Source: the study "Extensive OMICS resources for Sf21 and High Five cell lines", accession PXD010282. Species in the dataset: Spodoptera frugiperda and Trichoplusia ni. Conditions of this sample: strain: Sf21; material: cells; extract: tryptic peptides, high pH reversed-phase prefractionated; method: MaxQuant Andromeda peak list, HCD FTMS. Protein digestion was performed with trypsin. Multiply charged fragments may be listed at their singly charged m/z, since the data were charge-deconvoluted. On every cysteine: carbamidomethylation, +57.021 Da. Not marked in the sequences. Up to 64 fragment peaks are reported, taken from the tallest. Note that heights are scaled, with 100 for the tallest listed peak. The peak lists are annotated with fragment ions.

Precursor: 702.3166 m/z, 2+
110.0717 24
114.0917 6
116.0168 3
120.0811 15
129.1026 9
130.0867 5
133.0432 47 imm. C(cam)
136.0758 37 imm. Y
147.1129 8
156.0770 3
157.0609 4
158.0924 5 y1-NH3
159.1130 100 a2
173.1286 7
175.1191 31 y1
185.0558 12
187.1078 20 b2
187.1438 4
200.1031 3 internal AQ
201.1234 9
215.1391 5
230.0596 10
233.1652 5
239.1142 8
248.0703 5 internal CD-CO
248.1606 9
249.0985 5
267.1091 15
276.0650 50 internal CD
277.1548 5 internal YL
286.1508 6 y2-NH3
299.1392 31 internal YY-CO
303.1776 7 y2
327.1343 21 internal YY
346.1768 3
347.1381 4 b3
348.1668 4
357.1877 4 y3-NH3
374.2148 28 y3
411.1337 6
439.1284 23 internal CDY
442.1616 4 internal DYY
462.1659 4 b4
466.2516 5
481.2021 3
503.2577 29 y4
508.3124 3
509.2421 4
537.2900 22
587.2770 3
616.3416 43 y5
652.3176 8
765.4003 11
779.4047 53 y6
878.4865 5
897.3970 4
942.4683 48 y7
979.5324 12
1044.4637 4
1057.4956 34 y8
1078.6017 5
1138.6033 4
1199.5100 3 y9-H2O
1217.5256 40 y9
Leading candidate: SVCDYYLEAQR - high
Molecular formula: C60H90N16O21S
Precursor error: -0.0 ppm
Bond coverage: 9 of 10
Observed mass: 1402.619 Da